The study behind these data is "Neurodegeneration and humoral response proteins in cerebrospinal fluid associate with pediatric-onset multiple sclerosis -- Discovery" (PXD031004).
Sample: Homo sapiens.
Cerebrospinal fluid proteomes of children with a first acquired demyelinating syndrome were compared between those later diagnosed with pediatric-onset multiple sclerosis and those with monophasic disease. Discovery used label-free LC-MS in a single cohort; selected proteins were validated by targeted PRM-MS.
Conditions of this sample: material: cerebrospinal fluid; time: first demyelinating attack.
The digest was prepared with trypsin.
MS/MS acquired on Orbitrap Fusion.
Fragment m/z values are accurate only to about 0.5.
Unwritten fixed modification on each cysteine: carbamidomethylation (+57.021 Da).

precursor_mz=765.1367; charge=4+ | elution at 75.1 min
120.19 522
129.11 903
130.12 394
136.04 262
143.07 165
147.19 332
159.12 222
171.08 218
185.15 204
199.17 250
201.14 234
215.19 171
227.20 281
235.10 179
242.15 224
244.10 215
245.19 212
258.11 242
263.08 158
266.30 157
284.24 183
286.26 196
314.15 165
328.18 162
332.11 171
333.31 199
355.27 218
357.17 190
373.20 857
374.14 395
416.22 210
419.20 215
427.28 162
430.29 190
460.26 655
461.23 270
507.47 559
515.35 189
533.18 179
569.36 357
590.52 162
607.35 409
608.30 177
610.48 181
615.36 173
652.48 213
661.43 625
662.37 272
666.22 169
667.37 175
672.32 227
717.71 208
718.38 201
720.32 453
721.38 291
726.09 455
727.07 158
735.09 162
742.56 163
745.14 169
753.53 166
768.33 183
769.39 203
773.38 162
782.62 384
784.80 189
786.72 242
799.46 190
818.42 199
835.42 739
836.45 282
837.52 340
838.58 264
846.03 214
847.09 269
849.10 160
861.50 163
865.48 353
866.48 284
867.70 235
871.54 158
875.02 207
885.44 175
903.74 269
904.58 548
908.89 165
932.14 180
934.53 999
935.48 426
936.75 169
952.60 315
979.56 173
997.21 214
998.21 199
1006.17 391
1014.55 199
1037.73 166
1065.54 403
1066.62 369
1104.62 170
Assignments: 147.19 y1 +K, 373.20 y3 +PE, 460.26 y4 +S, 607.35 y5 +F, 720.32 y6 +L, 835.42 y7 +D, 934.53 y8 +V, 1104.62 y10 +GL, 661.43 b5, 718.38 b6 +G, 865.48 b7 +F, 952.60 b8 +S, 1065.54 b9 +L, 726.09 b12^2 +KEQ, 782.62 b13^2 +L, 1006.17 b17^2, 129.11 y1-H2O, 355.27 y3-H2O, 818.42 y7-NH3, 997.21 y17^2 or b17-H2O^2, 120.19 F immonium, 461.23 y4 iso1, 608.30 y5 iso1, 662.37 b5 iso1, 836.45 y7 iso1, 935.48 y8 iso1
Top hit: FRIEDGFSLKEQLQDM[Oxidation]GLVDLFSPEK, probability 99%
PTMs: oxidation on M16; Precursor error: +0.4 ppm; Matched intensity: 41%; Backbone bonds with an ion: 16 of 25; Precursor neutral mass: 3056.518 Da; Order not fixed by the main ion series: F1-D5, K10-Q12, Q14-M16, P24-E25